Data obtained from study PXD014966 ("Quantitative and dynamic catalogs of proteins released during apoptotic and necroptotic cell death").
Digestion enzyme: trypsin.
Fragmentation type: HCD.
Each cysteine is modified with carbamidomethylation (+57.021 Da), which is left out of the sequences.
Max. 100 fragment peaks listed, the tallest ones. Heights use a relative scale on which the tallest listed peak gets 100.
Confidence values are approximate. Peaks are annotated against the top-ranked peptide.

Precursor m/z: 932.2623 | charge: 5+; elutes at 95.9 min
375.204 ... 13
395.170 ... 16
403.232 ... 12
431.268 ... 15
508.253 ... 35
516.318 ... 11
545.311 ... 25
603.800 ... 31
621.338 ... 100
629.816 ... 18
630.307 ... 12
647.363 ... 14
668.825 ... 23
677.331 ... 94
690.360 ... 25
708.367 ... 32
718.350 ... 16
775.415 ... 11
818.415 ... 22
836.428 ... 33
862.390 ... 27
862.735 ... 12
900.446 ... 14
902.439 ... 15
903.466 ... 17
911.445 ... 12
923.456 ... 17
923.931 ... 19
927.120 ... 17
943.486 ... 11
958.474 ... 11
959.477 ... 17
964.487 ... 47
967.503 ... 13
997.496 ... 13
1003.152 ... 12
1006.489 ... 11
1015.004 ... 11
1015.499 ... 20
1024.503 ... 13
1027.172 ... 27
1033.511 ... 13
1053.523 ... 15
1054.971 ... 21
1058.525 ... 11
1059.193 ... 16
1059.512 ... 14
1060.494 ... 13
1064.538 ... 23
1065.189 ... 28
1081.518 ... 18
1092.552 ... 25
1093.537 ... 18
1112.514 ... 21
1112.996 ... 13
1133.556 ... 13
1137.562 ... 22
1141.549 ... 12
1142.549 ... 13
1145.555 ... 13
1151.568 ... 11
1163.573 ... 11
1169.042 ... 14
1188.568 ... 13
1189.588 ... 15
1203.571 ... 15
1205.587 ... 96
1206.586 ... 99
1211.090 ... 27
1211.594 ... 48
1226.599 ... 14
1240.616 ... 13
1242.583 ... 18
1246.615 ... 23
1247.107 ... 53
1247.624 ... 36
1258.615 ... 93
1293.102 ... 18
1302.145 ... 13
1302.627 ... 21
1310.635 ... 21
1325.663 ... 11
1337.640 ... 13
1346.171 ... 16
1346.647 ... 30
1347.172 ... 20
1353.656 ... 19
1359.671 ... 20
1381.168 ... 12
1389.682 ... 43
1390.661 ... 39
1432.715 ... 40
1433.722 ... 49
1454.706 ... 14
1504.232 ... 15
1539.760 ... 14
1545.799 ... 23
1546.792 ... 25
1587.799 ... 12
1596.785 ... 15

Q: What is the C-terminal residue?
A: It is lysine (K).

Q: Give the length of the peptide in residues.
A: Peptide length = 40 residues.

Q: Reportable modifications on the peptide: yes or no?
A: No modification to report.

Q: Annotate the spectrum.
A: 403.232 y3, 516.318 y4, 647.363 y5, 775.415 y6, 903.466 y7, 1258.615 y10, 629.816 y10++, 1359.671 y11, 959.477 y16++, 1137.562 y19++, 1211.090 y20++, 1246.615 y21++, 1310.635 y22++, 1346.171 y23++, 1389.682 y24++, 1504.232 y26++, 1003.152 y26+++, 1539.760 y27++, 1064.538 y28+++, 395.170 b3, 508.253 b4, 621.338 b5, 708.367 b6, 836.428 b7, 964.487 b8, 1092.552 b9, 1206.586 b10, 603.800 b10++, 1353.656 b11, 677.331 b11++, 1024.503 b27+++, 1337.640 b35+++, 1015.499 y8-NH3, 1240.616 y10-H2O, 1454.706 y12-H2O, 1302.145 y22-NH3++, 1381.168 y24-NH3++, 690.360 b6-H2O, 818.415 b7-H2O, 1188.568 b10-H2O, 668.825 b11-NH3++, 1325.663 a11, 375.204 int. NFI, 1211.594 y20++ isotope, 1247.107 y21++ isotope

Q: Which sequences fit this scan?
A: {"HQELLSQQQNFILATQSAQAFLDQHGHNLTPEEQQMLQQK": "confident, 99%"}

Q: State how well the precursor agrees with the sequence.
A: The theoretical m/z is 932.2629, which gives an error of -0.6 ppm.

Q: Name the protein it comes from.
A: Microtubule-actin cross-linking factor 1, isoforms 1/2/3/4/5 (MACF1, Q9UPN3), residues 3816 to 3855.

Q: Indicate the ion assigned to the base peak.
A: What appears at m/z 621.338 is b5, namely the first 5 residues (HQELL), charge 1+.

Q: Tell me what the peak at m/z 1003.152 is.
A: Peak m/z 1003.152 -> y26+++: the last 26 residues (TQSAQAFLDQHGHNLTPEEQQMLQQK), charge 3+.